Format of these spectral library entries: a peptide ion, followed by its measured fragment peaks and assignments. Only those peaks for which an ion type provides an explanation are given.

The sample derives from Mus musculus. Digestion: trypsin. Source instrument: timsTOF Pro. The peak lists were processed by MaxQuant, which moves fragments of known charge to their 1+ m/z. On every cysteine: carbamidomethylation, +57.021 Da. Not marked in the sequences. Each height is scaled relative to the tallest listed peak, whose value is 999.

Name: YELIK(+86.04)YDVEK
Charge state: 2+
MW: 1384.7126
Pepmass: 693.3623
#m/z | intensité | attribution
1385.7200 | 999 | parent
1093.6125 | 642 | y8
867.4435 | 598 | y6
980.5285 | 387 | y7
653.3117 | 285 | y5
406.1962 | 207 | b3
293.1123 | 186 | b2
733.4125 | 99 | b5
1222.6530 | 89 | y9
519.2802 | 88 | b4
491.2836 | 84 | a4
265.1170 | 71 | a2
490.2494 | 52 | y4
896.4728 | 35 | b6
1204.6429 | 27 | y9-H2O
441.3051 | 22 | LIK(+86.04) internal
705.4154 | 21 | a5
849.4320 | 21 | y6-H2O
1110.5662 | 21 | b8
375.2223 | 21 | y3
1075.6039 | 19 | y8-H2O
1239.6177 | 19 | b9
1011.5046 | 17 | b7
715.4010 | 15 | b5-H2O
570.3449 | 12 | ELIK(+86.04) internal
592.2941 | 10 | K(+86.04)YDV internal
END
Estimated probability: 90%